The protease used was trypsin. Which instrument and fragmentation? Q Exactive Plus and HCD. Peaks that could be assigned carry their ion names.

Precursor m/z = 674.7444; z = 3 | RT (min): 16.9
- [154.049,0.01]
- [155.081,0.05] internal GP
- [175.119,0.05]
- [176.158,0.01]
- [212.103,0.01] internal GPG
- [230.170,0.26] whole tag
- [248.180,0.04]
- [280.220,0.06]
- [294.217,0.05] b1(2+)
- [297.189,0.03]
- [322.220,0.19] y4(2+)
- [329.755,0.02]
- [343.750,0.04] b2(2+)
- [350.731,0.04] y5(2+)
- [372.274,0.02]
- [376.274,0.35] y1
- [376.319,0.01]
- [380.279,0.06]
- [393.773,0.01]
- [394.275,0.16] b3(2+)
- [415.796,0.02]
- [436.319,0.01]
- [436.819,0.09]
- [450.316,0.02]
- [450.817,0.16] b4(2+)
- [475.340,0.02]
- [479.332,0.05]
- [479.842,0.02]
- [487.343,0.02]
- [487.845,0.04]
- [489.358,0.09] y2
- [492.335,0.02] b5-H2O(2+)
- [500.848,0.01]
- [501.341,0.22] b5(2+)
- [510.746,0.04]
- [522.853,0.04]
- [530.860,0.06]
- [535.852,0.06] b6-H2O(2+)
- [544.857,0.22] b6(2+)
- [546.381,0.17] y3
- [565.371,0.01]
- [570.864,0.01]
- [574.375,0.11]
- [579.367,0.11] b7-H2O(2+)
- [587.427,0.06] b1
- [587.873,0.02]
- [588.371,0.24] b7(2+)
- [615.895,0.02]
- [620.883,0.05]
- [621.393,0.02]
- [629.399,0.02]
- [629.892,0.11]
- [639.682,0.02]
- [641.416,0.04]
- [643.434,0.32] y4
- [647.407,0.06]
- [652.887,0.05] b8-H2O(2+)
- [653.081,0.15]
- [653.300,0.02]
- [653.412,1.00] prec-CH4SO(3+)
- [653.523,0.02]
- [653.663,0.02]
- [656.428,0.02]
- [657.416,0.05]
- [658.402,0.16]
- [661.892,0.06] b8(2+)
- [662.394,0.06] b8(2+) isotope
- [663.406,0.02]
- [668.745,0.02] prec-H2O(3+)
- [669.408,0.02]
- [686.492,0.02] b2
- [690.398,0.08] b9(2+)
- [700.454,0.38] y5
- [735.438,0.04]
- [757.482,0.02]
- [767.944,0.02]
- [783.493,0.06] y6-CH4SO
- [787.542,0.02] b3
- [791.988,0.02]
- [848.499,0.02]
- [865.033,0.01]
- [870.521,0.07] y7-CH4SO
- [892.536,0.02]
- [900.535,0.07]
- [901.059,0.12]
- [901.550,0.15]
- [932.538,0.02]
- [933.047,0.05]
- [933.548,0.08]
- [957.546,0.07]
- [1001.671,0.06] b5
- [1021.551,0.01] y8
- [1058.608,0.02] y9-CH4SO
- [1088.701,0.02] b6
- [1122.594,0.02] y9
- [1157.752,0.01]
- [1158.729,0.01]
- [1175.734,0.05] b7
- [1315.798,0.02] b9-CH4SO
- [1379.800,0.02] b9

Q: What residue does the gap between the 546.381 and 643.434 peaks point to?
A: The spacing of 97.053 matches proline (P), whose residue mass is 97.053.

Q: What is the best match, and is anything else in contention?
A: [+229.1629]-K[+229.1629]VTLTSSM[+15.9949]GPGLK[+229.1629], probability 99%

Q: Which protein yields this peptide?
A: Large ribosomal subunit protein uL1 (rplA, A0A222EY59), residues 209 to 221.

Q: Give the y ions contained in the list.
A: y1, y2, y3, y4, y5, y8 and y9.

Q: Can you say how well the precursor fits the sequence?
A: Since the calculated m/z is 674.7461, the error works out to -2.5 ppm.